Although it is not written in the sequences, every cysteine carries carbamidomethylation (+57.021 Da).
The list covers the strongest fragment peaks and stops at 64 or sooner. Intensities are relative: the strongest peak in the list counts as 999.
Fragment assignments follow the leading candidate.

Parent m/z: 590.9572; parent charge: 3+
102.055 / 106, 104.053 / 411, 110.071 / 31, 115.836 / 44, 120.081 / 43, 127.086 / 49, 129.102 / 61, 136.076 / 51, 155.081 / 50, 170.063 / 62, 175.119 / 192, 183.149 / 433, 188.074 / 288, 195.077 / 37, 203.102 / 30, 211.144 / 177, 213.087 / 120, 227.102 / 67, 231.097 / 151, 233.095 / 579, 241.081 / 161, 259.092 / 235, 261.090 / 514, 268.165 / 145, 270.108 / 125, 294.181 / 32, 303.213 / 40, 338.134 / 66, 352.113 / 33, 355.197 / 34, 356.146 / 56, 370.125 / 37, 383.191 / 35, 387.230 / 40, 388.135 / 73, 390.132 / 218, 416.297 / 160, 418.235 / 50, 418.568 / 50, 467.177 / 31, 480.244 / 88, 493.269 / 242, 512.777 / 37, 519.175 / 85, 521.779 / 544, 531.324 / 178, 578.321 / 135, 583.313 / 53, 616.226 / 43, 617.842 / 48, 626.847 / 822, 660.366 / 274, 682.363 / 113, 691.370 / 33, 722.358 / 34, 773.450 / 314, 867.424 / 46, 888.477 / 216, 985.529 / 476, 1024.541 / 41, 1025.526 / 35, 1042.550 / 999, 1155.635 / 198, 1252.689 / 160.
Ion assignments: 175.119 (y1), 303.213 (y2), 416.297 (y3), 531.324 (y4), 660.366 (y5), 773.450 (y6), 387.230 (y6^2), 888.477 (y7), 985.529 (y8), 493.269 (y8^2), 1042.550 (y9), 521.779 (y9^2), 1155.635 (y10), 578.321 (y10^2), 1252.689 (y11), 626.847 (y11^2), 691.370 (y12^2), 261.090 (b2), 390.132 (b3), 519.175 (b4), 616.226 (b5), 1024.541 (y9-H2O), 1025.526 (y9-NH3), 512.777 (y9-H2O^2), 617.842 (y11-H2O^2), 682.363 (y12-H2O^2), 233.095 (a2), 127.086 (GP-CO internal), 155.081 (GP internal), 183.149 (PL-CO internal), 211.144 (PL internal), 213.087 (PD internal), 227.102 (EP internal), 231.097 (EE-CO internal), 241.081 (EE-H2O internal), 259.092 (EE internal), 268.165 (PLG internal), 270.108 (GPD internal), 338.134 (EEP-H2O internal), 356.146 (EEP internal), 370.125 (EEE-H2O internal), 383.191 (LGPD internal), 388.135 (EEE internal), 480.244 (PLGPD internal), 102.055 (Imm-E), 104.053 (Imm-M)
Candidate sequences:
  MEEEPLGPDLEDLKR (prob. 99%)
Modifications: none | Precursor mass error: -0.4 ppm | Matched intensity: 90% | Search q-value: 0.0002 | Neutral mass: 1769.850 Da

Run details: organism=Homo sapiens. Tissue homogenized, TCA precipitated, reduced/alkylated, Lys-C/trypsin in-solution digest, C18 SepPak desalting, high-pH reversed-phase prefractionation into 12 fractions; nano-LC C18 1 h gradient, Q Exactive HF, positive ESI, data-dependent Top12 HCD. The sample: material: right atrium biopsy; clinical group: mitral valve regurgitation; fraction: 1. The digestion used trypsin. The experiment used HCD for fragmentation.